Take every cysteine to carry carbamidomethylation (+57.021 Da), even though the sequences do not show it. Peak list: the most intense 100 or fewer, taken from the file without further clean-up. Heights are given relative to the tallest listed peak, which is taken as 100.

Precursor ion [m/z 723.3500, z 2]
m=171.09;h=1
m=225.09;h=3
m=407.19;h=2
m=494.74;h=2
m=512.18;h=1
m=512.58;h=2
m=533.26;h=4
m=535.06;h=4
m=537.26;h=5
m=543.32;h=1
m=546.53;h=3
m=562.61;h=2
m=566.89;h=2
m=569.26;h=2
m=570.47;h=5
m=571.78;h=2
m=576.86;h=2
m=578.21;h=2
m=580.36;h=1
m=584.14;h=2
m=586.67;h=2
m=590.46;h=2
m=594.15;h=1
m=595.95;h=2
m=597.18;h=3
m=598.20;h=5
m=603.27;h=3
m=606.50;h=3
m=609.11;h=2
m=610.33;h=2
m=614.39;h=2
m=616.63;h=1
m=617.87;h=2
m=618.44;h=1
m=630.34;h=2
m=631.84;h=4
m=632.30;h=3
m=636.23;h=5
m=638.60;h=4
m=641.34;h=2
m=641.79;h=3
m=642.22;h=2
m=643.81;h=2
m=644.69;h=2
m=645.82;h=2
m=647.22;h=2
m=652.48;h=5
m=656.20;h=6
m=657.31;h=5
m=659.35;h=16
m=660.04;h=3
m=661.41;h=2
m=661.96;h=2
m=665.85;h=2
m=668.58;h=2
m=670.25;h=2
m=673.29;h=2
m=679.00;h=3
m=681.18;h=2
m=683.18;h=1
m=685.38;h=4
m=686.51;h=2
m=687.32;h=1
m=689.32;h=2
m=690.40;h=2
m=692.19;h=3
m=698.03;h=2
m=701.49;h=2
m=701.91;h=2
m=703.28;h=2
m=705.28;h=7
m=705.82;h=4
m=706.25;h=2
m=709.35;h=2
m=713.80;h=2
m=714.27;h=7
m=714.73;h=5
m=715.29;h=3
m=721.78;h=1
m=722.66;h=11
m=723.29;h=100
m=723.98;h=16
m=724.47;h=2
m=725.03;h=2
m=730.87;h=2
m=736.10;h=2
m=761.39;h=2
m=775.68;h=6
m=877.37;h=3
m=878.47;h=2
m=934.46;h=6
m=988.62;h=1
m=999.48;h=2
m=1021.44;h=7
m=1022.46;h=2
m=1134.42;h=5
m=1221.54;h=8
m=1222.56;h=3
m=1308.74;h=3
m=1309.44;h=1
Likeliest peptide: HSSLSGPQDAGHPR (prob. 99%)
Chemical formula: C59H92N22O21
Calculated mass: 1444.6807 Da
Matched intensity: 16%
Backbone bonds with an ion: 8 of 13
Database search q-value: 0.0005
Source protein: Laminin subunit gamma-3 (LAMC3, Q9Y6N6)
Neutral mass: 1444.685 Da
Assignments: 225.09 is b2, 407.19 is b4-H2O, 512.18 is b5, 537.26 is y5, 569.26 is b6, 636.23 is b13^2, 714.27 is precursor-H2O^2, 877.37 is y8, 878.47 is y8 13C, 934.46 is y9, 1021.44 is y10, 1022.46 is y10 13C, 1134.42 is y11, 1221.54 is y12, 1222.56 is y12 13C, 1308.74 is y13

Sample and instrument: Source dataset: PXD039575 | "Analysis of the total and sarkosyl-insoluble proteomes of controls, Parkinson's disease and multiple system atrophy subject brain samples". The biological material was derived from Homo sapiens. Sample details: material: post-mortem brain tissue. Protease used: trypsin. Acquisition details: instrument Orbitrap Fusion Lumos, fragmentation HCD. MS2 resolution: low (0.5 m/z tolerance).